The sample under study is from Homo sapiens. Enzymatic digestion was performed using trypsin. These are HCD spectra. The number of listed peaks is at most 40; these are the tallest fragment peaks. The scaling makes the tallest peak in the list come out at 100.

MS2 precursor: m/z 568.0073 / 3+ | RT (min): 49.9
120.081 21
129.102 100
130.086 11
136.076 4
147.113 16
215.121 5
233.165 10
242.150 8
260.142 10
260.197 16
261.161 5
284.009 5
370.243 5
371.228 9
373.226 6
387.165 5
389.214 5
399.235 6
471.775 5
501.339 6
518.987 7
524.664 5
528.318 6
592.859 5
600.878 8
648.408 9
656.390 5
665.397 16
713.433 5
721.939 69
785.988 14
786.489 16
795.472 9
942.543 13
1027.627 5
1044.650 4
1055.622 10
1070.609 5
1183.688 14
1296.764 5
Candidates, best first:
* MKIERPVTVFLQLK (99%)
Modified residues: none; Molecular formula: C79H136N20O19S; Error: -0.6 ppm; Share of listed intensity explained: 78%; Bond coverage: 9 of 13; Protein's organism: Homo sapiens; Order not shown by the fragments: P6-V9, L11-Q12
Fragment annotation:
120.081 21 F immonium
129.102 100 y1-H2O
130.086 11 y1-NH3
136.076 4 ?
147.113 16 y1
215.121 5 ?
233.165 10 internal FL-CO
242.150 8 internal LQ
260.142 10 b2
260.197 16 y2
261.161 5 internal FL
284.009 5 ?
370.243 5 y3-H2O
371.228 9 y3-NH3
373.226 6 b3
387.165 5 ?
389.214 5 ?
399.235 6 internal IER
471.775 5 ?
501.339 6 y4
518.987 7 ?
524.664 5 ?
528.318 6 ?
592.859 5 ?
600.878 8 y10^2+
648.408 9 y5
656.390 5 y11-H2O^2+
665.397 16 y11^2+
713.433 5 y12-NH3^2+
721.939 69 y12^2+
785.988 14 y13^2+
786.489 16 y13^2+ isotope
795.472 9 ?
942.543 13 ?
1027.627 5 y9-NH3
1044.650 4 y9
1055.622 10 ?
1070.609 5 ?
1183.688 14 ?
1296.764 5 ?